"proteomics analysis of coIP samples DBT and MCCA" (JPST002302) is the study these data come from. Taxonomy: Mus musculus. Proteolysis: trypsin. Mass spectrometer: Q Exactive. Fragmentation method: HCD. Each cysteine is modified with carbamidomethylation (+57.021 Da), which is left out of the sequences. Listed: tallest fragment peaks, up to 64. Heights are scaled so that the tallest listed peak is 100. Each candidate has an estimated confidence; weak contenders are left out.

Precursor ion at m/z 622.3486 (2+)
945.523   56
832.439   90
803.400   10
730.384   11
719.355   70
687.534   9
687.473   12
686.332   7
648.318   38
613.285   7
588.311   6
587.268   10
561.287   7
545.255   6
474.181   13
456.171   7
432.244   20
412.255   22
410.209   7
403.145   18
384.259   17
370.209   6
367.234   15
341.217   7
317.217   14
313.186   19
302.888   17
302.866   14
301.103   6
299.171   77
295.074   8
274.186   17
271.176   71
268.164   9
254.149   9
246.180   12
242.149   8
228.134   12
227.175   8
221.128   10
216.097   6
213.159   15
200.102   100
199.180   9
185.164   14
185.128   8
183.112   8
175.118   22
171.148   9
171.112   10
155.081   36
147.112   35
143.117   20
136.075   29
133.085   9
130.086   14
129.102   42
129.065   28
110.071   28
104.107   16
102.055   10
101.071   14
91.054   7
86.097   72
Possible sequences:
1. AGAVIIASEDAVK (confidence 99%)
Mods: none
Calculated mass: 1242.6820 Da
Error: +0.5 ppm
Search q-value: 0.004
Protein's organism: Mus musculus
Observed mass: 1242.683 Da
Specificity: one end was not made by the enzyme
Marked peaks:
945.523   56 y9
832.439   90 y8
803.400   10 n/a
730.384   11 n/a
719.355   70 y7
687.534   9 n/a
687.473   12 n/a
686.332   7 n/a
648.318   38 y6
613.285   7 n/a
588.311   6 n/a
587.268   10 n/a
561.287   7 y5
545.255   6 n/a
474.181   13 n/a
456.171   7 n/a
432.244   20 y4
412.255   22 b5
410.209   7 n/a
403.145   18 int(ASED)
384.259   17 a5
370.209   6 n/a
367.234   15 n/a
341.217   7 int(GAVI)
317.217   14 y3
313.186   19 n/a
302.888   17 n/a
302.866   14 n/a
301.103   6 n/a
299.171   77 b4
295.074   8 n/a
274.186   17 n/a
271.176   71 a4
268.164   9 n/a
254.149   9 n/a
246.180   12 y2
242.149   8 n/a
228.134   12 int(GAV)
227.175   8 int(II)
221.128   10 n/a
216.097   6 n/a
213.159   15 int(VI)
200.102   100 b3
199.180   9 int(II-CO)
185.164   14 int(VI-CO)
185.128   8 int(IA)
183.112   8 n/a
175.118   22 n/a
171.148   9 n/a
171.112   10 int(AV)
155.081   36 n/a
147.112   35 y1
143.117   20 int(AV-CO)
136.075   29 n/a
133.085   9 n/a
130.086   14 y1-NH3
129.102   42 y1-H2O
129.065   28 b2
110.071   28 n/a
104.107   16 n/a
102.055   10 immonium E
101.071   14 a2
91.054   7 n/a
86.097   72 immonium L/I